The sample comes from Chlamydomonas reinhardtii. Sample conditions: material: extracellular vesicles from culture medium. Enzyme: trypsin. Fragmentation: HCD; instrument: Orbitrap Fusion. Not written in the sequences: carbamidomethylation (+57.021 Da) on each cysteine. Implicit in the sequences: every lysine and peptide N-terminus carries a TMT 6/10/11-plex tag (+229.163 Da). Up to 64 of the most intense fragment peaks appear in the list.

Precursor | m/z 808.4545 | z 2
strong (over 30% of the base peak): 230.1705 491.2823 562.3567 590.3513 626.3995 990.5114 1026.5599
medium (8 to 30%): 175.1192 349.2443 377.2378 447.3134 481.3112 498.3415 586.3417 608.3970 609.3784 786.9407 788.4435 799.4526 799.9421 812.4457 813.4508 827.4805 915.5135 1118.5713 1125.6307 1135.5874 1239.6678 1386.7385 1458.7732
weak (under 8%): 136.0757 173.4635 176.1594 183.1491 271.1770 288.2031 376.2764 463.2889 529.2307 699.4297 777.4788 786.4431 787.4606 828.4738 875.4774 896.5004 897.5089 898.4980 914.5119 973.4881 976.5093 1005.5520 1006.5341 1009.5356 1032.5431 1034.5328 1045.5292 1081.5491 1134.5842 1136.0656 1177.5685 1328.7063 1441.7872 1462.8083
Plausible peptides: {"FNVPTSDQPILR": "99%"}
Mods: only the fixed ones; Formula: C70[13C]4H119N18[15N]O21; Calculated monoisotopic mass: 1614.8932 Da; Precursor mass error: +0.7 ppm; Intensity explained: 74%; Cleavages seen: 9 of 11; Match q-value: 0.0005; Taxon: Chlamydomonas reinhardtii; Measured neutral mass: 1614.894 Da; Stretches of unproven order: P4-T5, P9-I10
Fragment matches: y1 (175.1192); cleaved tag (230.1705); y2-NH3 (271.1770); y2 (288.2031); a1 (349.2443); b1 (377.2378); a2 (463.2889); y4-NH3 (481.3112); b2 (491.2823); y4 (498.3415); a3 (562.3567); b3 (590.3513); y5-NH3 (609.3784); y5 (626.3995); b5 (788.4435); precursor-H2O 2+ (799.4526); precursor-NH3 2+ (799.9421); b6 (875.4774); b7-NH3 (973.4881); b7 (990.5114); y9-NH3 (1009.5356); y9 (1026.5599); b8 (1118.5713); y10 (1125.6307); y11 (1239.6678); b10 (1328.7063); b11 (1441.7872)